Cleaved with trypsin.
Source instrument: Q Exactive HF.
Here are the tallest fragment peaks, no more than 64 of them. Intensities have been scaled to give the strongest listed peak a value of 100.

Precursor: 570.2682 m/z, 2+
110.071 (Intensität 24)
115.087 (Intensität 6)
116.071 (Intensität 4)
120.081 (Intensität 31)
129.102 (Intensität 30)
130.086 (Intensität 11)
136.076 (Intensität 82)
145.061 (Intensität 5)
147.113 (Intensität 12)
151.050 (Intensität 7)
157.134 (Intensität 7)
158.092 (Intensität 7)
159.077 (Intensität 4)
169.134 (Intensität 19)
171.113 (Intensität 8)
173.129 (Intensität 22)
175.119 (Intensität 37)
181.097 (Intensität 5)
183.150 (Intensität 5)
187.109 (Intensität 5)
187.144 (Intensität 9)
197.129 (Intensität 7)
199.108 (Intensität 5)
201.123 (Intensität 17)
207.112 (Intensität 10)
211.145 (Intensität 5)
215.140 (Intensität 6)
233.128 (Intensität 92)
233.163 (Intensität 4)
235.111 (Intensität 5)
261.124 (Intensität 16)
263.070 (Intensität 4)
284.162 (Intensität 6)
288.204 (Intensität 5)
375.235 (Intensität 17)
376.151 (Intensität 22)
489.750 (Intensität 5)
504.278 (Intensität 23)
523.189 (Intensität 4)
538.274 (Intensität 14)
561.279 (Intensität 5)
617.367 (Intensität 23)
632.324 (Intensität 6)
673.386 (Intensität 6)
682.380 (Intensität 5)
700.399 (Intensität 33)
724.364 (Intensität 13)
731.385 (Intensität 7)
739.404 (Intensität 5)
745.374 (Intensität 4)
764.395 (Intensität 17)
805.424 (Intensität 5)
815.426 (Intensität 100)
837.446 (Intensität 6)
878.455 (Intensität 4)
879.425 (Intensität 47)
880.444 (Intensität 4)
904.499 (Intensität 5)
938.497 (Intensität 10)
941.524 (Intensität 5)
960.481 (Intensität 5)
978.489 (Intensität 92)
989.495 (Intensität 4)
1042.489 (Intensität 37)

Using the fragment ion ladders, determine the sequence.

Given a precursor m/z of 570.2682 and a charge of 2+, the neutral mass equals 1138.522 Da.

Reading the y ions from the C-terminus, with water plus a proton (19.018) as the start:
y1 175.119: +156.101 = R
y2 288.204: +113.085 = L/I
y3 375.235: +87.031 = S
y4 504.278: +129.043 = E
y5 617.367: +113.089 = L/I
y6 764.395: +147.028 = M(+15.99)
y7 879.425: +115.030 = D
y8 1042.489: +163.064 = Y
Intact peptide (MH+) less the final y ion: 97.04 = P

b ions read from the N-terminal end; the starting point is a proton (1.007):
b2 261.124: +260.117 = a mass that would fit L/I + M(+15.99), or P + Y
b3 376.151: +115.027 = D
b4 523.189: +147.038 = M(+15.99)

The sequence assigned to this spectrum is PYDM[+15.9949]LESIR, and its computed mass is 1138.533 Da. Note that the steps do not separate L from I.

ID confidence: fairly high
Marked peaks:
815.43  y7-CH4SO
978.49  y8-CH4SO
233.13  a2
136.08  imm(Y)
879.43  y7
175.12  y1
1042.49  y8
700.40  y6-CH4SO
617.37  y5
504.28  y4
173.13  SI-CO internal
376.15  b3
764.40  y6
375.24  y3
201.12  SI internal
261.12  b2
538.27  parent-CH4SO^2
158.09  y1-NH3
288.20  y2
263.07  DM[+15.9949] internal
523.19  b4